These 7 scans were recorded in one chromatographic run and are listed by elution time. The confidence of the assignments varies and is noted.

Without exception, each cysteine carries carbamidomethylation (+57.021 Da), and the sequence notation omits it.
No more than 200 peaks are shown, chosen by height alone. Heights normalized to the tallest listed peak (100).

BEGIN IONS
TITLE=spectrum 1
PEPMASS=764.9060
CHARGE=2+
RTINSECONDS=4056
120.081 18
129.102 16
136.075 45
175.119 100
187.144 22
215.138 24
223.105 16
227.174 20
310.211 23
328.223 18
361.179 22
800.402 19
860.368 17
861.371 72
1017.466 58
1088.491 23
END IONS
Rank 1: LLTLAGVGDAAAN[+0.9840]ADR, 85%
Fragment annotation: y1 175.119 | int LT-CO 187.144 | int LT 215.138 | b2 227.174 | b3-H2O 310.211 | b3 328.223 | y3 361.179 | y9 861.371 | y11 1017.466 | y12 1088.491

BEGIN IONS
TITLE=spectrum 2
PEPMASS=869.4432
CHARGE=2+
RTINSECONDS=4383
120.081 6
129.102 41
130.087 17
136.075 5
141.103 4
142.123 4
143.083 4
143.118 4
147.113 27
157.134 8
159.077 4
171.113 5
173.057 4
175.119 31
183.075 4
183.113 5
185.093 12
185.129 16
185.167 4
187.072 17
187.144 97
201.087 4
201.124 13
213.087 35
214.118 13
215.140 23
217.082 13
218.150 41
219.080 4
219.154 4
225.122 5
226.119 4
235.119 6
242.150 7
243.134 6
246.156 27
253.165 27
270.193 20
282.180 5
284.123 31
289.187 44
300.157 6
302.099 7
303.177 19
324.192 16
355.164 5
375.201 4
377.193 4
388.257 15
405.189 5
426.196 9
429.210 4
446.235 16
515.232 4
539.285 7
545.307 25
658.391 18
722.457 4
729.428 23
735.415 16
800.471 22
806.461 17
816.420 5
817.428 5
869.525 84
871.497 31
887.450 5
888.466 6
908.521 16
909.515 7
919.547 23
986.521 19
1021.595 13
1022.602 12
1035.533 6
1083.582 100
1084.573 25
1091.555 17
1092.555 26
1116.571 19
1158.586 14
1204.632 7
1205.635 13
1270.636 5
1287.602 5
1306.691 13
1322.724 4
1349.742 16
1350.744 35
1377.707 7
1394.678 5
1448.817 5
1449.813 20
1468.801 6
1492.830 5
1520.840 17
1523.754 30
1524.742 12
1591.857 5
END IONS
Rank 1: AAAM[+15.9949]ATLGFAGVEIDGAR isolated at M+1, 65%
Fragment annotation: immonium F 120.081 | b2 143.083 | y1 175.119 | b3 214.118 | y2 246.156 | y3 303.177 | b6-H2O 515.232 | y8 816.420 | y8 isotope 817.428 | y9 887.450 | y11 1091.555 | y11 isotope 1092.555 | y12 1204.632 | y12 isotope 1205.635 | y15 1523.754

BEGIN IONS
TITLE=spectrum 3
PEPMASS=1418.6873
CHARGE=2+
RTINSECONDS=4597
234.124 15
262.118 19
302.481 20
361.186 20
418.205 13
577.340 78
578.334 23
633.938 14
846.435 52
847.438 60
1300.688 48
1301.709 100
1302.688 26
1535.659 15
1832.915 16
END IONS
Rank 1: NFVGLADGTQEWTDPATGKPGDGPLYK isolated at M+2, 55%
Fragment annotation: a2 234.124 | b2 262.118 | b3 361.186 | b4 418.205 | y8 846.435 | y8 isotope 847.438 | y13 1300.688

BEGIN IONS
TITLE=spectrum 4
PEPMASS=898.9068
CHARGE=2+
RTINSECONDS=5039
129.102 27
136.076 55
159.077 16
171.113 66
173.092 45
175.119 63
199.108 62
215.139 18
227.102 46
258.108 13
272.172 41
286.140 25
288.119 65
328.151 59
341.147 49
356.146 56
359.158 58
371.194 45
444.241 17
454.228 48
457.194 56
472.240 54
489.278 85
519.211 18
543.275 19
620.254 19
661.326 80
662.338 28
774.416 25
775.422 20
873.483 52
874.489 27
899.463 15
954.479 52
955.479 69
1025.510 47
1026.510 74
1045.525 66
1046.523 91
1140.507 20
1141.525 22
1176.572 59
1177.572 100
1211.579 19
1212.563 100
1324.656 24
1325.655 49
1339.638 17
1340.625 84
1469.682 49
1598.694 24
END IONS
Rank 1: TPEEYMGDVIGDLNSR isolated at M+1, 40%
Fragment annotation: immonium Y 136.076 | a2 171.113 | y1 175.119 | b2 199.108 | int IGD 286.140 | b3 328.151 | int PEE 356.146 | b4 457.194 | y4 489.278 | int PEEY 519.211 | b5 620.254 | y6 661.326 | y7 774.416 | y7 isotope 775.422 | y8 873.483 | y8 isotope 874.489 | y10 1045.525 | y10 isotope 1046.523 | y11 1176.572 | y11 isotope 1177.572 | y12 1339.638

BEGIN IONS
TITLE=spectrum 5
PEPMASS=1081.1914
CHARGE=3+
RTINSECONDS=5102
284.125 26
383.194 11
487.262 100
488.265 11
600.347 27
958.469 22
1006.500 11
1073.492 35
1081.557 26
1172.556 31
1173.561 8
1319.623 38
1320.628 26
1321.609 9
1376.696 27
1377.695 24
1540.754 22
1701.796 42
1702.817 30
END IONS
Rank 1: HERDQVVAALAADYPDAVFVDQDDIPGTGR isolated at M+1, 90%
Fragment annotation: int PDA 284.125 | int PDAV 383.194 | y5 487.262 | y5 isotope 488.265 | y6 600.347 | y9 958.469 | b9 1006.500 | y10 1073.492 | y11 1172.556 | y11 isotope 1173.561 | y12 1319.623 | y12 isotope 1320.628 | b13 1376.696 | b13 isotope 1377.695 | y16 1701.796

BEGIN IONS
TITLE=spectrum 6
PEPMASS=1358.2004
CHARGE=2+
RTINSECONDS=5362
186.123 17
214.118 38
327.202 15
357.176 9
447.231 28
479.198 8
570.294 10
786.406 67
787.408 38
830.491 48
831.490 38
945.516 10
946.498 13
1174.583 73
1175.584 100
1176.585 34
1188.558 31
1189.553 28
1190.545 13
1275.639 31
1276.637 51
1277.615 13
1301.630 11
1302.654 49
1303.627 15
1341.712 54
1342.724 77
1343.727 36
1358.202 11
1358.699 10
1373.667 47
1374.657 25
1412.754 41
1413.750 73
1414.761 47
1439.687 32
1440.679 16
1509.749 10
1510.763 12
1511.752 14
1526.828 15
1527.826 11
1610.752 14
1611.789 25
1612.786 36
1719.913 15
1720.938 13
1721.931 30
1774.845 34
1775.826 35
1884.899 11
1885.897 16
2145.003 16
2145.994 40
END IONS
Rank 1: FSGGTTGLCIGHIAPEAVDAGPIAFVR isolated at M+2, 60%
Fragment annotation: y8 830.491 | y8 isotope 831.490 | y9 945.516 | b12 1188.558 | b12 isotope 1189.553 | b13 1301.630 | y13 1341.712 | y13 isotope 1342.724 | y13 2nd isotope 1343.727 | y14 1412.754 | y14 isotope 1413.750 | y14 2nd isotope 1414.761 | y17 1719.913

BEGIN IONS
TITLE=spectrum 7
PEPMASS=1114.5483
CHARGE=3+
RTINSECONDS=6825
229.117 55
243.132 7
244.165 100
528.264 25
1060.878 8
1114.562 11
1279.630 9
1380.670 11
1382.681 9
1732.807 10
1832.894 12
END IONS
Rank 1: EVLDAIGDAGYRDVEEVKTAEEDLMFSLPK isolated at M+2, 60%
Fragment annotation: b2 229.117 | y2 244.165 | b5 528.264 | y11 1279.630 | y12 1380.670 | b16 1732.807

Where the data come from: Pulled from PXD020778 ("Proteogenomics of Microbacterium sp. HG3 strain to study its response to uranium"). Sample origin: Microbacterium sp. Conditions of this sample: strain: HG3. Protein digestion was performed with trypsin. Mass spectrometer used: Q Exactive HF.